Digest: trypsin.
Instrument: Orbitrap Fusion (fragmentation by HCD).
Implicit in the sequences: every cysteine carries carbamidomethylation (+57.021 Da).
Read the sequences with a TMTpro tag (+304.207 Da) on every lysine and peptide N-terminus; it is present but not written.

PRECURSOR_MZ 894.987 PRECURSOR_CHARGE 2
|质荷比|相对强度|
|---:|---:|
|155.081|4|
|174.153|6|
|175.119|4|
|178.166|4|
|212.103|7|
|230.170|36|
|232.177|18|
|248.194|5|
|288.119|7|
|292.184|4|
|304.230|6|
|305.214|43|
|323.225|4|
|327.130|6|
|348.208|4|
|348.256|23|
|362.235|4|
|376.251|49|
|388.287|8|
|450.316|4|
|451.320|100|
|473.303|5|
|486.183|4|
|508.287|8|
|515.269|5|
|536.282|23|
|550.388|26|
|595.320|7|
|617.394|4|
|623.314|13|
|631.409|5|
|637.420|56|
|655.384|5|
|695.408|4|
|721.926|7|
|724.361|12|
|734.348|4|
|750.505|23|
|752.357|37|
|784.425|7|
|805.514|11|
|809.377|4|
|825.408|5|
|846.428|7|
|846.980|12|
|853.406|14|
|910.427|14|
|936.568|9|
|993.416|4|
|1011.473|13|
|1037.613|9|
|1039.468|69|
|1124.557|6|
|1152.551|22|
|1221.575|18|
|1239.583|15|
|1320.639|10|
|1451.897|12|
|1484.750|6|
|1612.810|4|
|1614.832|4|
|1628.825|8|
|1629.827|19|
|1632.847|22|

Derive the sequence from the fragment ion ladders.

Precursor (2+) at m/z 894.987: neutral mass 1787.959 Da.

y ladder (C-terminus first), start = water + proton (19.018):
y1 451.320: +432.302 = K(+304.21)
y2 550.388: +99.068 = V
y3 637.420: +87.032 = S
y4 750.505: +113.085 = L/I
y? 936.568: +186.063 = a gap that fits W, or A + D, or E + G (order open)
y? 1037.613: +101.045 = T
Last y -> MH+ (whole peptide): 751.35 = residues left unassigned

b ions, from the N-terminus, starting at a proton (1.007):
b1 376.251: +375.244 = A with the terminal +304.21
b2 536.282: +160.031 = C(+57.02)
b3 623.314: +87.032 = S
b4 752.357: +129.043 = E
b5 853.406: +101.049 = T
b6 910.427: +57.021 = G
b7 1039.468: +129.041 = E
b8 1152.551: +113.083 = L/I
b9 1239.583: +87.032 = S
Last b -> MH+ - H2O (whole peptide): 531.37 = a gap that fits K(+304.21) + V (order open)

Match: ACSETGEISVK, calculated mass 1787.958 Da. The mass differences alone cannot distinguish L from I.

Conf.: 0.99
Peaks accounted for: int. ETG 288.119 | intact tag 305.214 | a1 348.256 | b1 376.251 | y1 451.320 | a2 508.287 | b2 536.282 | y2 550.388 | a3 595.320 | b3 623.314 | y3 637.420 | a4 724.361 | b4-H2O 734.348 | y4 750.505 | b4 752.357 | a5 825.408 | b5 853.406 | b6 910.427 | y6 936.568 | a7 1011.473 | y7 1037.613 | b7 1039.468 | a8 1124.557 | b8 1152.551 | b9-H2O 1221.575 | b9 1239.583 | b10-H2O 1320.639